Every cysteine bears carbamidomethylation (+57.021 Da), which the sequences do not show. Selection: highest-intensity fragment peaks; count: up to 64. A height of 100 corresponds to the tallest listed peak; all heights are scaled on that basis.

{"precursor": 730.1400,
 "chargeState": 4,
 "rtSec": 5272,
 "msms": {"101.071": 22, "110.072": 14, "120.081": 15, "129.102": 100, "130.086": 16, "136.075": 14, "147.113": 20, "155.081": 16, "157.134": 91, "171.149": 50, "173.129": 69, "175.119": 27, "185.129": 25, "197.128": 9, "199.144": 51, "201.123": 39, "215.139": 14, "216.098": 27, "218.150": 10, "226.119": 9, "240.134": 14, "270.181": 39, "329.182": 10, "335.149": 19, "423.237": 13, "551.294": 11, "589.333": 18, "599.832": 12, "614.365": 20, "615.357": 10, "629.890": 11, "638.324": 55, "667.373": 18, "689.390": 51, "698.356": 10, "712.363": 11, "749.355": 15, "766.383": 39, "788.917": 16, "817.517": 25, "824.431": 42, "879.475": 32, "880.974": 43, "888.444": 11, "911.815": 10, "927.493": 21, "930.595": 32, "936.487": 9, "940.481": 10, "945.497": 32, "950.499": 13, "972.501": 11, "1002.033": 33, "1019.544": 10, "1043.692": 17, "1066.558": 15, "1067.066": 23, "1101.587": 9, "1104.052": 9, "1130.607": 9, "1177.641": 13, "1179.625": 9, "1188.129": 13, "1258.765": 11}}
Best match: ALTEKN[Deamidated]KELEIAQDRNIAIQSQFTR
Certainty: 0.75
Other candidates: ALTEKNKELEIAQDRNIAIQSQFTR at M+1 (0.25)
Protein's organism: Homo sapiens
Peak identities for the leading candidate: 175.119 = y1 | 423.237 = y3 | 551.294 = y4 | 638.324 = y5 | 766.383 = y6 | 879.475 = y7 | 950.499 = y8 | 1177.641 = y10 | 667.373 = y11^2 | 788.917 = y13^2 | 824.431 = y14^2 | 880.974 = y15^2 | 945.497 = y16^2 | 1002.033 = y17^2 | 1066.558 = y18^2 | 1130.607 = y19^2 | 1188.129 = y20^2 | 911.815 = y23^3 | 185.129 = b2 | 749.355 = y6-NH3 | 936.487 = y16-H2O^2 | 1179.625 = y20-NH3^2 | 157.134 = a2 | 329.182 = IQS internal | 101.071 = immonium Q | 120.081 = immonium F | 1067.066 = y18^2+i

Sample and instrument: Organism of origin: Homo sapiens. The sample: material: fibroblast cells; treatment: interleukin 1-beta; extract: nuclear protein fraction; method: data-dependent LC-MS/MS, Q Exactive, label-free. Digestion was done with trypsin. The method of fragmentation was HCD.